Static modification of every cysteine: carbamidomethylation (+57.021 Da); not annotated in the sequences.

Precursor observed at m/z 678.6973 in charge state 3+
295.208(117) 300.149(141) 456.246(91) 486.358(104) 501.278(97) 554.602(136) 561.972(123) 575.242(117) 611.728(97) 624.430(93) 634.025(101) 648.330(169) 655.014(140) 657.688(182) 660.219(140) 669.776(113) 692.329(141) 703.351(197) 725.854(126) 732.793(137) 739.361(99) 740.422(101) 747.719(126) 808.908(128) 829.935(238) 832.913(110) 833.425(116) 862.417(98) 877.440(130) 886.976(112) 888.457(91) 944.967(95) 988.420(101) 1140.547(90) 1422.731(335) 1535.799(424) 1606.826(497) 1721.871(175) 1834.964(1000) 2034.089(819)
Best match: AKLDALQDTGM(ox)NHHLLLK [strong]
Modifications: oxidation on M11
Chemical formula: C88H148N26O27S
Calculated mass: 2033.0728 Da
Precursor mass error: -1.3 ppm
Matched intensity: 51%
Bond coverage: 7 of 17
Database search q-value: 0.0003
Protein match: Nucleobindin-2 (Nucb2, P81117)
Residues the ladder does not order: A1-K2, D8-H14, L15-K18
What each peak is:
* 486.358 = y4
* 1422.731 = y12
* 1535.799 = y13
* 1606.826 = y14
* 1721.871 = y15
* 1834.964 = y16
* 740.422 = b7
* 703.351 = y12-NH3 2+
* 295.208 = b3-H2O
* 2034.089 = precursor

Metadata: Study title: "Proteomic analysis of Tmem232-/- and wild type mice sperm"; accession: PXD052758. The sample comes from Mus musculus. Recorded for this sample: material: sperm from caudal epididymis; time: 8 weeks old; multiplexed genotypes: Tmem232 knockout and wild type. Proteins were cut into peptides with trypsin. Measured on timsTOF Pro. Where isotope peaks gave a fragment's charge, it was converted to its singly charged m/z.